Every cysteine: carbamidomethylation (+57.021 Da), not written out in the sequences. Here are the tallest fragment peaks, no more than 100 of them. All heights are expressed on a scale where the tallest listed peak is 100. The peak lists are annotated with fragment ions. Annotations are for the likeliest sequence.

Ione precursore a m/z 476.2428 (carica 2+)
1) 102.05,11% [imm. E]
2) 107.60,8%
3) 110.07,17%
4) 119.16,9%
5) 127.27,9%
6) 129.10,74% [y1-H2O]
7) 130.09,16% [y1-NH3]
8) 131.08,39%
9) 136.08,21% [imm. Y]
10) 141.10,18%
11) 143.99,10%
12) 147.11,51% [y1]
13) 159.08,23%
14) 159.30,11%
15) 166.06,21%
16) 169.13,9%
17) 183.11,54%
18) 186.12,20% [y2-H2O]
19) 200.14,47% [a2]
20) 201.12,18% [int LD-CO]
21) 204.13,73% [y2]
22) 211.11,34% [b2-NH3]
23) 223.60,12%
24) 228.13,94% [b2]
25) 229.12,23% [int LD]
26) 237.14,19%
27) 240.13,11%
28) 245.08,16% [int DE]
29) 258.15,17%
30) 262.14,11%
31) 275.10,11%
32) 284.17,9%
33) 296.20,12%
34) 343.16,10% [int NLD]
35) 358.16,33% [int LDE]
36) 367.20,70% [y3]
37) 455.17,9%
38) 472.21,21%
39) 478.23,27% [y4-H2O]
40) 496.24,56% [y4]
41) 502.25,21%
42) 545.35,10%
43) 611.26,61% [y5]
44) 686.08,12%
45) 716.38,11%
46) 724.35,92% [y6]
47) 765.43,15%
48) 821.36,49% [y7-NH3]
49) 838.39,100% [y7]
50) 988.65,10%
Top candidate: INLDEYGK
Reliability: 99%
Calculated monoisotopic mass: 950.4709 Da
Precursor error: +0.1 ppm
Explained intensity: 69%
Bonds covered: 7 of 7
Measured neutral mass: 950.471 Da
Residues whose order the peaks leave open: none

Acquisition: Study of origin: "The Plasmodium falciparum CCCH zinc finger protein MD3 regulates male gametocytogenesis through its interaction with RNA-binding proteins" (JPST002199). Enzyme: trypsin. Fragmentation: HCD.